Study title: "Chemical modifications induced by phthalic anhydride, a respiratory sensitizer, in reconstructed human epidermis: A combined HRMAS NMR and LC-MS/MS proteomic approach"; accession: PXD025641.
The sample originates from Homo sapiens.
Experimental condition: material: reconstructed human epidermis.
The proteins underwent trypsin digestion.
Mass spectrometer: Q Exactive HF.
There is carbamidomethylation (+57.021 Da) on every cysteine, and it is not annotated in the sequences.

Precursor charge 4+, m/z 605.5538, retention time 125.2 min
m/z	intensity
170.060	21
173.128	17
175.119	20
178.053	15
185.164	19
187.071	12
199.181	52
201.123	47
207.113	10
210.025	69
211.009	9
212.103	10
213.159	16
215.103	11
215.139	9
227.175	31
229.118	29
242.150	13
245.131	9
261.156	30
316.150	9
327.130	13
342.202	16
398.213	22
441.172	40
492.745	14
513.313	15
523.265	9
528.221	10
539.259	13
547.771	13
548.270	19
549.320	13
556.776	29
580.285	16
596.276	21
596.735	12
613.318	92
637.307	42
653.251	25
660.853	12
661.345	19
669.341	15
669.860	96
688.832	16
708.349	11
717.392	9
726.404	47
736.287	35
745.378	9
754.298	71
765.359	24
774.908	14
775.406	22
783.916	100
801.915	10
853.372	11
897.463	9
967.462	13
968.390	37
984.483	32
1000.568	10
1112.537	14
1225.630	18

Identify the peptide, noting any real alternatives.
NPNDPDTVDIILQSLDRDHNK
P(correct): 0.85
Could also be: PNNDPDTVDIILQSLDRDHNK (0.15)
These differ by one swap of neighbours.

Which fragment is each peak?
173.13 internal TV-CO; 199.18 internal II-CO; 201.12 internal TV; 212.10 b2+; 215.10 internal VD; 227.18 internal II; 229.12 internal DI; 242.15 internal LQ; 261.16 y2+; 316.15 internal DTV; 327.13 internal PND; 342.20 internal DII; 398.21 y3+; 441.17 b4+; 492.75 y8++; 547.77 y9-H2O++; 556.78 y9++; 613.32 y10++; 653.25 b6+; 660.85 y11-H2O++; 661.35 y11-NH3++; 669.34 y5+; 669.86 y11++; 717.39 y12-H2O++; 726.40 y12++; 736.29 b7-H2O+; 754.30 b7+; 774.91 y13-H2O++; 775.41 y13-NH3++; 783.92 y13++; 853.37 b8+; 897.46 y7+; 967.46 y8-NH3+; 968.39 b9+; 984.48 y8+; 1112.54 y9+; 1225.63 y10+

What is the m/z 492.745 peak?
Ion y8++ is the peak at m/z 492.745: the last 8 residues (SLDRDHNK), charge 2+.

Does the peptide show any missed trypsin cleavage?
It contains 1, located after R17.

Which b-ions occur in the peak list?
b2, b4, b6, b7, b8 and b9.